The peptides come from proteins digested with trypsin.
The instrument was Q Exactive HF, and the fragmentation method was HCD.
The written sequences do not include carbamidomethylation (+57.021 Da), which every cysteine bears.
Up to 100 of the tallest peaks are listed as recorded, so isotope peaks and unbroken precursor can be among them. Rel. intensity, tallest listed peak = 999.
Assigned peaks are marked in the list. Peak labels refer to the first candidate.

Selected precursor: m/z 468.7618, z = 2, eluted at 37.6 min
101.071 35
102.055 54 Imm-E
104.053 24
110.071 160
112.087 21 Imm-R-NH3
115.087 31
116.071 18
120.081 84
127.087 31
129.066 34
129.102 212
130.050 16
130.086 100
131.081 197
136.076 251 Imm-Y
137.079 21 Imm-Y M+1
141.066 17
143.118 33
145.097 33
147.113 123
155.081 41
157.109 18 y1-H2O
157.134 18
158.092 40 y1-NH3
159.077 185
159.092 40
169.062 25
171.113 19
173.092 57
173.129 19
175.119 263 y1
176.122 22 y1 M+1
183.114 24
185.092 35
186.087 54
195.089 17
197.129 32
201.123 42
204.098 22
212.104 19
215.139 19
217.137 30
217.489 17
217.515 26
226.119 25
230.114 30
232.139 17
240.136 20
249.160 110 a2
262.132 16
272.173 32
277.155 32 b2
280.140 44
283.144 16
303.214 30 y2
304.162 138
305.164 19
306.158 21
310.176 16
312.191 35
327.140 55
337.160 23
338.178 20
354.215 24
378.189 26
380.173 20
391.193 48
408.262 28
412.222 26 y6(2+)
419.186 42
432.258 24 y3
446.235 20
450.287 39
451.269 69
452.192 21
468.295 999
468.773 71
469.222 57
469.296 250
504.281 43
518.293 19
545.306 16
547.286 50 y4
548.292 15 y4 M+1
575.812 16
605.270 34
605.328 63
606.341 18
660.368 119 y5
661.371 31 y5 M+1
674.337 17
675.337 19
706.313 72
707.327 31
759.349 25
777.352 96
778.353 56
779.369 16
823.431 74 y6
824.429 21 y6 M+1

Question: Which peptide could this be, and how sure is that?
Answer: IYLDEKR
Confidence in the match: near certain
Probable co-eluting peptide: SAATWDER (2+, m/z 468.22): b2 159.077, b3 230.114, y2 304.162, y3 419.186, y4 605.270, y5 706.313, y6 777.352